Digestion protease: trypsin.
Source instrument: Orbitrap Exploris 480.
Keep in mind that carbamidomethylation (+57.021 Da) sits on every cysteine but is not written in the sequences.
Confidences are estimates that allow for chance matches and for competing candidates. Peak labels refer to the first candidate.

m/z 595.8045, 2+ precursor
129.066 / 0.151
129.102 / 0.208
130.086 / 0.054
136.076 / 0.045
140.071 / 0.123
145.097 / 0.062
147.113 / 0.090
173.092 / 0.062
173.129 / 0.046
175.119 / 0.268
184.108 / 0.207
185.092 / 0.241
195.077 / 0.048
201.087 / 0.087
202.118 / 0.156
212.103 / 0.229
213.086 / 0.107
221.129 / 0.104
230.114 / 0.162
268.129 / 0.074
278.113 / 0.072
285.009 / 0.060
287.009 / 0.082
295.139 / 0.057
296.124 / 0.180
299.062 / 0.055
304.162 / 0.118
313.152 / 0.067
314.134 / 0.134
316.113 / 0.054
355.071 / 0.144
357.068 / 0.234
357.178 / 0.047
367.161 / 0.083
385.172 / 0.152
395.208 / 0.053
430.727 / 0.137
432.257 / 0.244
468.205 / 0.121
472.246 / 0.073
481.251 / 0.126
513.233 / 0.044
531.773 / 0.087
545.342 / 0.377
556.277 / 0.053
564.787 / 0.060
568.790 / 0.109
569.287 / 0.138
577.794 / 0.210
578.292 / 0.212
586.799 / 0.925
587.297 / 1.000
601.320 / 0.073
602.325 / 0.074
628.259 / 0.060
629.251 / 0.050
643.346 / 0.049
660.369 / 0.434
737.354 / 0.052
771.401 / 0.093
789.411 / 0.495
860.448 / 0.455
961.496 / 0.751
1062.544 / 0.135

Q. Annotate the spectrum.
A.
- y1 +R, 175.119
- y2 +E, 304.162
- y3 +K, 432.257
- y4 +I, 545.342
- y5 +D, 660.369
- y6 +E, 789.411
- y6^2, 395.208
- y7 +A, 860.448
- y7^2, 430.727
- y8 +T, 961.496
- y8^2, 481.251
- y9 +T, 1062.544
- y9^2, 531.773
- b2 +QT, 230.114
- y5-NH3, 643.346
- y6-H2O, 771.401
- y8-H2O^2, 472.246
- b2-H2O, 212.103
- b2-NH3, 213.086
- b3-H2O, 313.152
- b3-NH3, 314.134
- b4-NH3, 385.172
- b5-H2O, 513.233
- b6-H2O, 628.259
- a2, 202.118
- prec-H2O^2, 586.799
- prec-NH3^2, 587.297
- internal TA-CO, 145.097
- internal TA, 173.092
- internal AE, 201.087
- internal AED, 316.113

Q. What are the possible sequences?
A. QTTAEDIKER
Confidence: very high, 99%

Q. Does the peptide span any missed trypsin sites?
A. Uncut after K8; total 1.